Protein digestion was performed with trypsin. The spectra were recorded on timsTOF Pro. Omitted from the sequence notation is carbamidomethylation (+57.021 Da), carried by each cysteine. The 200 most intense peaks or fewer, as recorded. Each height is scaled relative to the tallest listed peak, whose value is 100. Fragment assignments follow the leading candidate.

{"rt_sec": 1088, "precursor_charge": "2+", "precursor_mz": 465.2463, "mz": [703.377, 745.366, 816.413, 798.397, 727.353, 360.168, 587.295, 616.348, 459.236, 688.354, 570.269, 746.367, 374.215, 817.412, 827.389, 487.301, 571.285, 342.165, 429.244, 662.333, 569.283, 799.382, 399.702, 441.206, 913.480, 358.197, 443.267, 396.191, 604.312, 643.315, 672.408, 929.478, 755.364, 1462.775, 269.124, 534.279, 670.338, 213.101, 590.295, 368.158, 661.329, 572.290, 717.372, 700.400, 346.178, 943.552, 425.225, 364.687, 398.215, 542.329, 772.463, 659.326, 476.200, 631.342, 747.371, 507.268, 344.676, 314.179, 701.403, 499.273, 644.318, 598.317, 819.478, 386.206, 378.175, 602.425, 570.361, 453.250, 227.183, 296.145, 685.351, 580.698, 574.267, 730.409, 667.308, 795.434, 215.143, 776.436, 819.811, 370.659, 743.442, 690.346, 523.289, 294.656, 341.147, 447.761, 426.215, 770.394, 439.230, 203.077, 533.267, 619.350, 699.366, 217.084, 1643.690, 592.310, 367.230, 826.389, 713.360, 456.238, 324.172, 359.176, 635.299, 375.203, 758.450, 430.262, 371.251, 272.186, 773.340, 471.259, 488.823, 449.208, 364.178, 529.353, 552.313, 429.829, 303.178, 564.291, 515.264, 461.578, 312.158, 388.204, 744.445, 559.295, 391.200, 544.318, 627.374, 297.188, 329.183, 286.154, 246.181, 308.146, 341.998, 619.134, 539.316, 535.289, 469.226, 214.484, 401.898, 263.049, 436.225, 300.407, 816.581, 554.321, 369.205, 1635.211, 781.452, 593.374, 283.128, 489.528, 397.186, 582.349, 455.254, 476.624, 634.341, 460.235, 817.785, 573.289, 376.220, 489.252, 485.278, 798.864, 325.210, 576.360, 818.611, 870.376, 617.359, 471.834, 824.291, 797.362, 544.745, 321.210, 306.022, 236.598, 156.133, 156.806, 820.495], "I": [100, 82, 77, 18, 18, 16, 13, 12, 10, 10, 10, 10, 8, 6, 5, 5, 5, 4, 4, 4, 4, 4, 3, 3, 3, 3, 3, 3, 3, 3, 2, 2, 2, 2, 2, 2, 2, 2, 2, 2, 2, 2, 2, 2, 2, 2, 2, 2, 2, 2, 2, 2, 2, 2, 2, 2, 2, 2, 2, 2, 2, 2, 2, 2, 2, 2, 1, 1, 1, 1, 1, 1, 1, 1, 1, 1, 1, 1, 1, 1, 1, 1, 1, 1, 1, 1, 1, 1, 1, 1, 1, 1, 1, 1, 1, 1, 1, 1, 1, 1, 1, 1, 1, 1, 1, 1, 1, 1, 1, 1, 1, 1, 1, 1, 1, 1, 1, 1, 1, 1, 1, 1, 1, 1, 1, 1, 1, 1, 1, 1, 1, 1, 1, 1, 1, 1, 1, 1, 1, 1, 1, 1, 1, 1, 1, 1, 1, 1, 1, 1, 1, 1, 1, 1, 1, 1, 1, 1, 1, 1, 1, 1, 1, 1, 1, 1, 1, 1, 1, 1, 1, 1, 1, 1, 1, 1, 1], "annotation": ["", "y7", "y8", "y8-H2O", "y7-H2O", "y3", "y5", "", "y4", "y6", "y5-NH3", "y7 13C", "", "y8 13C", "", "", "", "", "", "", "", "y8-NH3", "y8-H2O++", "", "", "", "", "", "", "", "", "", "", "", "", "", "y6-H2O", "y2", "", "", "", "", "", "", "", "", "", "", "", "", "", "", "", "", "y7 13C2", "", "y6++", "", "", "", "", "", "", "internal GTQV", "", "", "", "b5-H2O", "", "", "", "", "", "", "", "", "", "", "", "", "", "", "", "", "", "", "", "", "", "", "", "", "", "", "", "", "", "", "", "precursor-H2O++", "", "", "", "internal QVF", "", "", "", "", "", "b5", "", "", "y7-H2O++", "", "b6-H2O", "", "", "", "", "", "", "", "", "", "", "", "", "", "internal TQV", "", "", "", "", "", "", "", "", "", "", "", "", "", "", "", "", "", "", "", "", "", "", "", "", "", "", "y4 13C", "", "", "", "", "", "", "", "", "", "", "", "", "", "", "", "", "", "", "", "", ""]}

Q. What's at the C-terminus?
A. That is histidine (H).

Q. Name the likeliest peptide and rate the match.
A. LAGTQVFGH
ID confidence: 0.99